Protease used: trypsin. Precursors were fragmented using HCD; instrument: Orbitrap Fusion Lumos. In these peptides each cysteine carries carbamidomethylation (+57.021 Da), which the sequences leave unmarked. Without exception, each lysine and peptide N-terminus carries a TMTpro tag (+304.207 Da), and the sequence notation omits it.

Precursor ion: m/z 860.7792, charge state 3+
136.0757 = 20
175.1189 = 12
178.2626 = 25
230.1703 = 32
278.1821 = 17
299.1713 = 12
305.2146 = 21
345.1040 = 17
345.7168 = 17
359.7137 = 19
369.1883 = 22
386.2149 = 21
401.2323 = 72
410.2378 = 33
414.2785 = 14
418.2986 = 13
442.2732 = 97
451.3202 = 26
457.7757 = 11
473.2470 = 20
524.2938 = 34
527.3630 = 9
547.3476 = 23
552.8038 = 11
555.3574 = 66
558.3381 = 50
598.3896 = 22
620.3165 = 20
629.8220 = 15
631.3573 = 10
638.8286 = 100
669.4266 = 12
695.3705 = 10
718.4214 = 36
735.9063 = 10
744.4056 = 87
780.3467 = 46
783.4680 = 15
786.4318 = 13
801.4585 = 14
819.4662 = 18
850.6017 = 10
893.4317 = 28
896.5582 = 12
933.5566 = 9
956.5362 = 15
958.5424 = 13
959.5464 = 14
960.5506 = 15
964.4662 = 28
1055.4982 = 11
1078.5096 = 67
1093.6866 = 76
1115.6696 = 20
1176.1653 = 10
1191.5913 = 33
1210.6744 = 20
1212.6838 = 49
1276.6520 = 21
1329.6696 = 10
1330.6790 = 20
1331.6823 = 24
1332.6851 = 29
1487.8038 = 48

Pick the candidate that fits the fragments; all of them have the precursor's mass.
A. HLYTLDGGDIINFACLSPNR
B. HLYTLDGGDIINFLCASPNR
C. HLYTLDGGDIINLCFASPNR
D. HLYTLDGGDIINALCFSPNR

D fits best. Matched b and y ions by option: 18 for A, 18 for B, 18 for C and 21 for D.

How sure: 0.99
Peaks accounted for:
136.08,Imm-Y
175.12,y1
278.18,b2^2+
299.17,internal INA
305.21,whole tag
345.10,internal DGGD
359.71,b3^2+
369.19,y3-NH3
386.21,y3
401.23,b4-H2O^2+
410.24,b4^2+
414.28,a1
442.27,b1
457.78,b5-H2O^2+
473.25,y4
524.29,b6^2+
527.36,a2
552.80,b7^2+
555.36,b2
620.32,y5
629.82,b9-H2O^2+
638.83,b9^2+
695.37,b10^2+
718.42,b3
780.35,y6
801.46,b4-H2O
819.47,b4
893.43,y7
964.47,y8
1078.51,y9
1191.59,y10
1276.65,b9